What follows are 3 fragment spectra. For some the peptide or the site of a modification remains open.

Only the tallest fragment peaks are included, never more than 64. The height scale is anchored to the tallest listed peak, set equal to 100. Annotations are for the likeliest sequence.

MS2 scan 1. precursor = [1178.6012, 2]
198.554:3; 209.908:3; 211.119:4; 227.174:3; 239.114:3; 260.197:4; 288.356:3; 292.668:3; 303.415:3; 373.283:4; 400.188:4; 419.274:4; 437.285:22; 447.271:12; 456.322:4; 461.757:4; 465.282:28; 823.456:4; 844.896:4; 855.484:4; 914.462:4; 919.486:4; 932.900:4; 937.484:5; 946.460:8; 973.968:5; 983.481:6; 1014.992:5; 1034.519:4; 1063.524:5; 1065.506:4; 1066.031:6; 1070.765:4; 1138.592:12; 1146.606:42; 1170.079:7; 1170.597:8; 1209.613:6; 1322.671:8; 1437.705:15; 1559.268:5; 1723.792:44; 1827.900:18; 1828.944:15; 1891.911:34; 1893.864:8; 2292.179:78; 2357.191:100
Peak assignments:
260.20,y2
373.28,y3
919.49,y7
1034.52,y8
1891.91,y16
946.46,y16++
1014.99,y17++
1065.51,y18++
227.17,b2
465.28,b4
823.46,b7
937.48,b8
1209.61,b11
1322.67,b12
1437.71,b13
1723.79,b15
456.32,y4-CH4SO
855.48,y7-CH4SO
1827.90,y16-CH4SO
914.46,y16-CH4SO++
447.27,b4-H2O
983.48,b17-H2O++
437.29,a4
1146.61,precursor-CH4SO++
1170.08,precursor-NH3++
1170.60,precursor-NH3++ isotope
Rank 1: IITHPNFNGNTLDND(cam)IM(ox)LIK (75%)

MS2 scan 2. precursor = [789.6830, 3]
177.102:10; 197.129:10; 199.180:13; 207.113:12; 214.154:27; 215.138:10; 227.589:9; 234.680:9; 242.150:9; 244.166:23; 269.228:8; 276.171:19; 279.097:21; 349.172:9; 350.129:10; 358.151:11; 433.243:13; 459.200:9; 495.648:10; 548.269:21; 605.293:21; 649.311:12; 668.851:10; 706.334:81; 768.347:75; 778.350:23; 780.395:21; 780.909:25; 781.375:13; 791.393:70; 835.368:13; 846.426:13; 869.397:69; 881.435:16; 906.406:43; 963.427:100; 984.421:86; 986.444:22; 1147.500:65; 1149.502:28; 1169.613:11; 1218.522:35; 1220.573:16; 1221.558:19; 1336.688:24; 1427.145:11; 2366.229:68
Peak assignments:
349.17,y3
548.27,y5
649.31,y6
706.33,y7
869.40,y8
984.42,y9
1147.50,y10
1218.52,y11
358.15,b2
459.20,b3
778.35,b6
835.37,b7
906.41,b8
963.43,b9
1149.50,b10
279.10,int YD
350.13,int AYD
Rank 1: YH(cam)TFTAGAGWAYDYGTAQDSK (45%) or (cam)-YHTFTAGAGWAYDYGTAQDSK (30%)

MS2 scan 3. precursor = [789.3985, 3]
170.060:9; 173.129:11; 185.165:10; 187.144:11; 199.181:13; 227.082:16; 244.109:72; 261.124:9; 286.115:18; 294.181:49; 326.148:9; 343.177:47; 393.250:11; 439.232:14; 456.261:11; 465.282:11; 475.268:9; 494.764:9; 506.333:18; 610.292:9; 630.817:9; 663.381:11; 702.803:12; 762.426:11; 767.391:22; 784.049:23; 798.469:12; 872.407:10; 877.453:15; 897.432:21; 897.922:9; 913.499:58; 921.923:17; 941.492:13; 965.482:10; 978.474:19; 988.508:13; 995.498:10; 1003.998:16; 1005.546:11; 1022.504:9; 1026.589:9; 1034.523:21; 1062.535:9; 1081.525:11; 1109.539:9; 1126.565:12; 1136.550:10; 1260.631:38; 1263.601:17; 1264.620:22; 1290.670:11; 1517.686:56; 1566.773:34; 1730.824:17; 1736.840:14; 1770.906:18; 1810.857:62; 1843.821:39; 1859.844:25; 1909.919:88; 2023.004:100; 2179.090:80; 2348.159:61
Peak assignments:
294.18,y2
393.25,y3
506.33,y4
1263.60,y10
1810.86,y14
1909.92,y15
2023.00,y16
2179.09,y18
244.11,b2
343.18,b3
456.26,b4
1859.84,b15
1264.62,y10 isotope
Rank 1: WGVLVFERDHYNNNDIVFK isolated at M+1 (99%)

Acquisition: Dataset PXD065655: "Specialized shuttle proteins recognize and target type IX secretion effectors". The sample was obtained from Flavobacterium johnsoniae. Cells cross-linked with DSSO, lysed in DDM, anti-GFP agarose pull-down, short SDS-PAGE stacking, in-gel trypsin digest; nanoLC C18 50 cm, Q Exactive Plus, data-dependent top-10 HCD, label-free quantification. Conditions of this sample: strain: CJ1827 (streptomycin-resistant derivative of ATCC 17061); material: cell lysate; medium: Casitone Yeast Extract (CYE); extract: anti-GFP co-immunoprecipitation after DSSO cross-linking. The sample was digested using trypsin. Acquisition was done on Q Exactive Plus. Fragment peaks have been charge-reduced to 1+ wherever their charge could be determined.